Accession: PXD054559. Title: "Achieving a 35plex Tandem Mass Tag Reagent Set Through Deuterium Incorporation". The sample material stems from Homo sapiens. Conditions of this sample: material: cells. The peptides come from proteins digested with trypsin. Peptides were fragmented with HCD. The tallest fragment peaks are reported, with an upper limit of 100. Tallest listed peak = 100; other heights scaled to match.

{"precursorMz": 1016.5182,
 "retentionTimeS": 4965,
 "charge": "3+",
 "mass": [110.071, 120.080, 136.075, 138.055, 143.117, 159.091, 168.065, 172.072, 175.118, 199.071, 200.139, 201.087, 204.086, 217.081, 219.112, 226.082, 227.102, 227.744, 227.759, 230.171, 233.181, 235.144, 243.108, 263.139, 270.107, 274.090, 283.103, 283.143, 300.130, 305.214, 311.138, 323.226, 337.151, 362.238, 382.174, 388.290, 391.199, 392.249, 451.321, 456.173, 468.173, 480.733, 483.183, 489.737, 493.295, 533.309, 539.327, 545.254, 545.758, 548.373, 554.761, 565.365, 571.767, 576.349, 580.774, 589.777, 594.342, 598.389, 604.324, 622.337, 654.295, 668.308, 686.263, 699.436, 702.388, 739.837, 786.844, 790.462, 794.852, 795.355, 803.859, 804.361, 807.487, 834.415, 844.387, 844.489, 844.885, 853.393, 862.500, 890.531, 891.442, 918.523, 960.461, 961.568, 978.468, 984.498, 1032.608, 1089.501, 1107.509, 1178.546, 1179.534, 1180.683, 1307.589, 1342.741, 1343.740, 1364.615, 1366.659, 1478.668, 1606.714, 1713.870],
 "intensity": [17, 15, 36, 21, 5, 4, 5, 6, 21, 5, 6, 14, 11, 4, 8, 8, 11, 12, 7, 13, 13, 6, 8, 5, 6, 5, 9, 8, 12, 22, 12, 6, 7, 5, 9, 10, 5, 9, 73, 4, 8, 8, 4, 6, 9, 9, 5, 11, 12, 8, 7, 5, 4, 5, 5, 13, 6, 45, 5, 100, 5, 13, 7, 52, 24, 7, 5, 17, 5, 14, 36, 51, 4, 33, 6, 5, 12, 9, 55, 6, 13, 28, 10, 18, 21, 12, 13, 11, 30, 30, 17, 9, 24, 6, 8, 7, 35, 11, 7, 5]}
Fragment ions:
622.337	b3+
451.321	y1+
862.500	y4+
699.436	y3+
598.389	y2+
136.075	imm(Y)
834.415	b5+
1178.546	b9+
1107.509	b8+
1307.589	b10+
305.214	whole tag
978.468	b7+
961.568	y5+
120.080	imm(F)
201.087	int. EA
1032.608	y6+
891.442	b6+
300.130	int. GNQ
311.138	int. YF
227.102	int. EP
1089.501	b8-H2O+
1478.668	b12+
960.461	b7-H2O+
392.249	b1+
382.174	int. YFA
493.295	b2+
1343.740	y8+ 13C
243.108	int. NQ
283.143	int. YF-CO
219.112	int. FA
1364.615	b11+
1606.714	b13+
1342.741	y8+
172.072	int. GN
594.342	a3+
235.144	int. VY-CO
270.107	int. PDG
844.489	y4-H2O+
604.324	b3-H2O+
263.139	int. VY
391.199	int. QVY
199.071	int. SE-H2O
217.081	int. SE
Match: [TMTpro]-STEPDGSEAEGNQVYFAVYTFK[TMTpro], fairly high, 90%
Elemental formula: C125[13C]14H205N27[15N]4O45 | Share of listed intensity explained: 56% | Cleavages seen: 19 of 21 | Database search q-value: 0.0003 | Source protein: Dynamin-binding protein (DNMBP, Q6XZF7) | Location: 1504-1525 | Taxon: Homo sapiens | Observed mass: 3046.533 Da | Order not fixed by the main ion series: P4-D5, Y15-F16